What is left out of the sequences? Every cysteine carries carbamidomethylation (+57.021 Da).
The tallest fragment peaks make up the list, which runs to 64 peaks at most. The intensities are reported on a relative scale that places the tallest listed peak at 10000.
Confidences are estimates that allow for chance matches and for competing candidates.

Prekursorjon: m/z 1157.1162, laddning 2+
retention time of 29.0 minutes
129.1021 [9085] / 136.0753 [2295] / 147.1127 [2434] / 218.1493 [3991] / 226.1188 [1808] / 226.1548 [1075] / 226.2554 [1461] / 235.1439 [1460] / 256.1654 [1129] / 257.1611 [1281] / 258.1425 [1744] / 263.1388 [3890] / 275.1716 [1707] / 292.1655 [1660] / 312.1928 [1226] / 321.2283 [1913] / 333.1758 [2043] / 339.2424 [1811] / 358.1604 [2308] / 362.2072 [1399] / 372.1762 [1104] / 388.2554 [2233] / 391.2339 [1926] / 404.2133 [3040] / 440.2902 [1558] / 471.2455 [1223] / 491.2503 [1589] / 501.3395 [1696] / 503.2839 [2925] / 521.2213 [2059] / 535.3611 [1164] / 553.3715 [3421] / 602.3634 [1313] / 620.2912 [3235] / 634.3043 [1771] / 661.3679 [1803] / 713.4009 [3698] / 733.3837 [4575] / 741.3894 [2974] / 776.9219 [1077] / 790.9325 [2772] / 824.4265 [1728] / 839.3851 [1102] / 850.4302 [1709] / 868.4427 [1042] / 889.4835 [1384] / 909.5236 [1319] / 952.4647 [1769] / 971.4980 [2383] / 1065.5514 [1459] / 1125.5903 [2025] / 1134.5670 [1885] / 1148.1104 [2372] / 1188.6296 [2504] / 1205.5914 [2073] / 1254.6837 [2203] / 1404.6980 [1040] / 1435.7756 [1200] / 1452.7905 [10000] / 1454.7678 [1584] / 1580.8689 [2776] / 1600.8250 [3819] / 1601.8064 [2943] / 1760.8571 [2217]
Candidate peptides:
1. KPLTICPVTDGLEGVMVVADAK 99%
Modifications: only the fixed ones; Calculated monoisotopic mass: 2312.2120 Da; Mass error: +2.5 ppm; Intensity explained: 46%; Order not fixed by the main ion series: K1-P2, P7-V8, T9-D10, G11-E13, M16-V17
Marked peaks: [(129.1021, "y1-H2O+"), (147.1127, "y1+"), (218.1493, "y2+"), (226.1548, "b2+"), (312.1928, "internal PLT"), (321.2283, "b3-H2O+"), (333.1758, "y3+"), (339.2424, "b3+"), (404.2133, "y4+"), (440.2902, "b4+"), (503.2839, "y5+"), (535.3611, "b5-H2O+"), (553.3715, "b5+"), (713.4009, "b6+"), (733.3837, "y7+"), (741.3894, "b14++"), (790.9325, "b15++"), (889.4835, "y9+"), (909.5236, "b8+"), (1125.5903, "b10+"), (1148.1104, "precursor-H2O++"), (1188.6296, "y12+"), (1404.6980, "y14+"), (1600.8250, "y16+"), (1760.8571, "y17+")]
Looks chimeric with: VYVEELKPTPEGDLEILLQK (2+, m/z 1157.13): b2+ 263.1388, y2+ 275.1716, b3+ 362.2072, y3+ 388.2554, b4+ 491.2503, y4+ 501.3395, b5+ 620.2912, y13+ 1452.7905

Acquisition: The proteins were cleaved with trypsin. Measured on Orbitrap Exploris 480.